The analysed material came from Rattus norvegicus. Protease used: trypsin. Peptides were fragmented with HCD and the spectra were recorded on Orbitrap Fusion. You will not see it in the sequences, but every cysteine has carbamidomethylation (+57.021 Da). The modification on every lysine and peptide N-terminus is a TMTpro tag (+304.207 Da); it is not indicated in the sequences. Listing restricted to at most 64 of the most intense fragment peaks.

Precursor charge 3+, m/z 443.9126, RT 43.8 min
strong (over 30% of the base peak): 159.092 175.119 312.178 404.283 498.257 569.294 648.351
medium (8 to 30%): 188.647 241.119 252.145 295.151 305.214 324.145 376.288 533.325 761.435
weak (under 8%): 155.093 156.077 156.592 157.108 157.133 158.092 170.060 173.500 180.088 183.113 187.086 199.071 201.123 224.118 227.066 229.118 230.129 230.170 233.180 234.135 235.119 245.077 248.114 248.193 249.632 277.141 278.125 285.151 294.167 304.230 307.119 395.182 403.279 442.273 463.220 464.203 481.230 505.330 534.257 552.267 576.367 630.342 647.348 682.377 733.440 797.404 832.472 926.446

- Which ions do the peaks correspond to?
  {"175.119": "y1 +R", "312.178": "y2 +H", "156.592": "y2 2+", "498.257": "y3 +W", "249.632": "y3 2+", "569.294": "y4 +A", "285.151": "y4 2+", "682.377": "y5 +L", "797.404": "y6 +D", "926.446": "y7 +E", "404.283": "b1 +V", "533.325": "b2 +E", "648.351": "b3 +D", "761.435": "b4 +L", "832.472": "b5 +A", "157.108": "y1-H2O", "158.092": "y1-NH3", "294.167": "y2-H2O", "295.151": "y2-NH3", "481.230": "y3-NH3", "241.119": "y3-NH3 2+", "552.267": "y4-NH3", "630.342": "b3-H2O", "376.288": "a1", "505.330": "a2", "733.440": "a4", "201.123": "int. DL-CO", "227.066": "int. ED-H2O", "229.118": "int. DL", "245.077": "int. ED", "324.145": "int. WH", "395.182": "int. AWH", "159.092": "immonium W", "305.214": "intact tag"}

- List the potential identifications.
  {"VEDLAWHR": 0.99}

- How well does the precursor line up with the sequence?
  The expected m/z is 443.9127, making the error -0.2 ppm.

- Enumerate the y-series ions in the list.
  y1, y2, y3, y4, y5, y6 and y7.

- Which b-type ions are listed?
  b1, b2, b3, b4 and b5.

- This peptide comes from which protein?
  LIM and cysteine-rich domains protein 1 (Lmcd1, Q6AYF2), residues 323 to 330.